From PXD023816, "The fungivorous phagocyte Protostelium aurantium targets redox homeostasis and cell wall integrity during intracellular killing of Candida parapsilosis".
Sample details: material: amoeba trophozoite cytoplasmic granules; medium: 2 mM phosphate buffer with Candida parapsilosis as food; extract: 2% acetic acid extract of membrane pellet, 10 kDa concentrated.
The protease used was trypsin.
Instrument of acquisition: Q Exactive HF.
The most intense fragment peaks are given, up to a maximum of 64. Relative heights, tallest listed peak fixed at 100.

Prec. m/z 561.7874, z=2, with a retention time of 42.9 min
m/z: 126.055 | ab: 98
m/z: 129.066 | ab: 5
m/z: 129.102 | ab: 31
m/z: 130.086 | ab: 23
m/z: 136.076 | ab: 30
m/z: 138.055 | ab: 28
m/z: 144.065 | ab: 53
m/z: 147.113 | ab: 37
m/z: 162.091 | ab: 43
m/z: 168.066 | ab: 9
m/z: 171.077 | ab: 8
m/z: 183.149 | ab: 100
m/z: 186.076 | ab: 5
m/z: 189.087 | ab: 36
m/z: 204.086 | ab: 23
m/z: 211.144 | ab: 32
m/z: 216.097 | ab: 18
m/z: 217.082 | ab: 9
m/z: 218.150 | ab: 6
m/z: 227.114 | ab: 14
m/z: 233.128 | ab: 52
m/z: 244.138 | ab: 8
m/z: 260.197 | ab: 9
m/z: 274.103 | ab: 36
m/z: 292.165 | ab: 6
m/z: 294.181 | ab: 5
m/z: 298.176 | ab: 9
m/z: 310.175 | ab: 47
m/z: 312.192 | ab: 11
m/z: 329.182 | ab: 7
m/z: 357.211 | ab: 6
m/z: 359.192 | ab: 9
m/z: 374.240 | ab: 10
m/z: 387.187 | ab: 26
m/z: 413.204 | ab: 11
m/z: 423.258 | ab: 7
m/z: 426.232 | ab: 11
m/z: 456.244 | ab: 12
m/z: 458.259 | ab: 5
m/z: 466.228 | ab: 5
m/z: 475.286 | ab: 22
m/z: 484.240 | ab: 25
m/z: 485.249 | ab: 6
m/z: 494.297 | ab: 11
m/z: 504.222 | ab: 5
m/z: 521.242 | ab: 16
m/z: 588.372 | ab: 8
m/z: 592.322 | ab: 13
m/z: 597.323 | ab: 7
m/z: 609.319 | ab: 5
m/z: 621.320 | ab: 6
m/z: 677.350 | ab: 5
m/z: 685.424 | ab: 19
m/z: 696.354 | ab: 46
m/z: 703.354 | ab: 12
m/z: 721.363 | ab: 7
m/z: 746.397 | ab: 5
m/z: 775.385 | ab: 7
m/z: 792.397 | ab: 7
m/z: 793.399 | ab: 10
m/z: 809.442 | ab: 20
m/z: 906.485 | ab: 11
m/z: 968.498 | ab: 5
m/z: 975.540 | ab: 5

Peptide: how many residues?
10 residues.

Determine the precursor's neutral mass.
1121.560 Da, which is the difference m/z − 1.00728 multiplied by 2.

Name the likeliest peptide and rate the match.
DTPISDAIYK, probability 99%

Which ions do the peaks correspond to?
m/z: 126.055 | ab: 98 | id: ?
m/z: 129.066 | ab: 5 | id: ?
m/z: 129.102 | ab: 31 | id: y1-H2O
m/z: 130.086 | ab: 23 | id: y1-NH3
m/z: 136.076 | ab: 30 | id: imm Y
m/z: 138.055 | ab: 28 | id: ?
m/z: 144.065 | ab: 53 | id: ?
m/z: 147.113 | ab: 37 | id: y1
m/z: 162.091 | ab: 43 | id: ?
m/z: 168.066 | ab: 9 | id: ?
m/z: 171.077 | ab: 8 | id: ?
m/z: 183.149 | ab: 100 | id: ?
m/z: 186.076 | ab: 5 | id: ?
m/z: 189.087 | ab: 36 | id: a2
m/z: 204.086 | ab: 23 | id: ?
m/z: 211.144 | ab: 32 | id: ?
m/z: 216.097 | ab: 18 | id: ?
m/z: 217.082 | ab: 9 | id: b2
m/z: 218.150 | ab: 6 | id: ?
m/z: 227.114 | ab: 14 | id: ?
m/z: 233.128 | ab: 52 | id: ?
m/z: 244.138 | ab: 8 | id: ?
m/z: 260.197 | ab: 9 | id: ?
m/z: 274.103 | ab: 36 | id: int. SDA
m/z: 292.165 | ab: 6 | id: y2-H2O
m/z: 294.181 | ab: 5 | id: int. TPI-H2O
m/z: 298.176 | ab: 9 | id: int. PIS
m/z: 310.175 | ab: 47 | id: y2
m/z: 312.192 | ab: 11 | id: int. TPI
m/z: 329.182 | ab: 7 | id: ?
m/z: 357.211 | ab: 6 | id: ?
m/z: 359.192 | ab: 9 | id: ?
m/z: 374.240 | ab: 10 | id: ?
m/z: 387.187 | ab: 26 | id: int. ISDA
m/z: 413.204 | ab: 11 | id: int. PISD
m/z: 423.258 | ab: 7 | id: y3
m/z: 426.232 | ab: 11 | id: ?
m/z: 456.244 | ab: 12 | id: ?
m/z: 458.259 | ab: 5 | id: ?
m/z: 466.228 | ab: 5 | id: ?
m/z: 475.286 | ab: 22 | id: ?
m/z: 484.240 | ab: 25 | id: int. PISDA
m/z: 485.249 | ab: 6 | id: ?
m/z: 494.297 | ab: 11 | id: y4
m/z: 504.222 | ab: 5 | id: ?
m/z: 521.242 | ab: 16 | id: ?
m/z: 588.372 | ab: 8 | id: ?
m/z: 592.322 | ab: 13 | id: ?
m/z: 597.323 | ab: 7 | id: int. PISDAI
m/z: 609.319 | ab: 5 | id: y5
m/z: 621.320 | ab: 6 | id: ?
m/z: 677.350 | ab: 5 | id: ?
m/z: 685.424 | ab: 19 | id: ?
m/z: 696.354 | ab: 46 | id: y6
m/z: 703.354 | ab: 12 | id: ?
m/z: 721.363 | ab: 7 | id: ?
m/z: 746.397 | ab: 5 | id: ?
m/z: 775.385 | ab: 7 | id: ?
m/z: 792.397 | ab: 7 | id: ?
m/z: 793.399 | ab: 10 | id: ?
m/z: 809.442 | ab: 20 | id: y7
m/z: 906.485 | ab: 11 | id: y8
m/z: 968.498 | ab: 5 | id: ?
m/z: 975.540 | ab: 5 | id: ?

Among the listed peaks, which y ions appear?
y1, y2, y3, y4, y5, y6, y7 and y8.

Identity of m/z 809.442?
At m/z 809.442: y7, corresponding to the last 7 residues (ISDAIYK), charge 1+.